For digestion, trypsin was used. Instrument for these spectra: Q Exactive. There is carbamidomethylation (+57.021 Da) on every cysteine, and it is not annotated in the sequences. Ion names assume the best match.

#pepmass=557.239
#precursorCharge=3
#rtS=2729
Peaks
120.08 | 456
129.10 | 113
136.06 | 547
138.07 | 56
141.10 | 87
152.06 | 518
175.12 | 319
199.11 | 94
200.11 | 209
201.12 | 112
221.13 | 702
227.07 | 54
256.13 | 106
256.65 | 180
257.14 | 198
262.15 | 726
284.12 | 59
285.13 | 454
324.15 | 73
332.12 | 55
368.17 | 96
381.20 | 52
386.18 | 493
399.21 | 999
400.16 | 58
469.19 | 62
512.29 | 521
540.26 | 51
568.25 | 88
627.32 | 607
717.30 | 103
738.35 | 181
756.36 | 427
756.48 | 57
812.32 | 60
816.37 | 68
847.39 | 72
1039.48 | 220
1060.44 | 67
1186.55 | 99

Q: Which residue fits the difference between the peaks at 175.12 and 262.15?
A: They sit 87.03 apart, and that matches serine (S) (residue mass 87.03).

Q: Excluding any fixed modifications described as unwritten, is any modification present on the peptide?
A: Yes, the following: phosphorylation on S6.

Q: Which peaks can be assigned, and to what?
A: {"y1": 175.12, "y2": 262.15, "y3": 399.21, "y3^2+": 200.11, "y4": 512.29, "y4^2+": 256.65, "y5": 627.32, "y6": 756.36, "b3": 386.18, "y3-H2O": 381.20, "y6-H2O": 738.35, "y9-H3PO4": 1039.48, "y10-H3PO4": 1186.55, "b3-H2O": 368.17, "b6-H3PO4": 717.30, "b7-H3PO4": 816.37, "b9-H3PO4": 1060.44, "a2": 221.13, "internal FH-CO": 257.14, "internal FH": 285.13, "internal HFD": 400.16, "immonium F": 120.08}

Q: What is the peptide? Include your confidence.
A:
  TFHFDS[Phospho]VEDIHSR, probability 99%